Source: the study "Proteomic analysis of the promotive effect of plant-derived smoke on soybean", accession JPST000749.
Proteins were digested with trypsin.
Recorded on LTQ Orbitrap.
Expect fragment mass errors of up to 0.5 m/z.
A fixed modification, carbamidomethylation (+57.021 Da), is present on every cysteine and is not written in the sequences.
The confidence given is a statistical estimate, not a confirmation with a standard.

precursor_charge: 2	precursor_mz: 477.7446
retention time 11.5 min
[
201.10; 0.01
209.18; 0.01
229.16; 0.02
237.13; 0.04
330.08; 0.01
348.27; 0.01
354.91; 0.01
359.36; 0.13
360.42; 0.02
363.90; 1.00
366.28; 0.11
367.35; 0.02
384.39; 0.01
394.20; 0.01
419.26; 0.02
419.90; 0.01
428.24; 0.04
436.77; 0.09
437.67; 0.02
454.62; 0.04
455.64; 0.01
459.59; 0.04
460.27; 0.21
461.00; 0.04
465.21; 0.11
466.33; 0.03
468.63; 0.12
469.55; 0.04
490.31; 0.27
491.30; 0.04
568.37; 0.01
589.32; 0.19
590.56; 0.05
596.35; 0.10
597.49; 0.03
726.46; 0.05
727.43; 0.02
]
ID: VEHVMPSR
ID confidence: 99%
Monoisotopic mass: 953.4753 Da; Stretches of unproven order: P6-R8
Annotation: {"y3+": 359.36, "y4+": 490.31, "y5+": 589.32, "y6+": 726.46, "y6++": 363.90, "y7++": 428.24, "b3+": 366.28, "b4+": 465.21, "b5+": 596.35, "y7-H2O++": 419.26, "precursor-H2O++": 468.63, "y3+ 13C": 360.42, "b3+ 13C": 367.35, "b4+ 13C": 466.33, "y4+ 13C": 491.30, "b5+ 13C": 597.49, "y6+ 13C": 727.43}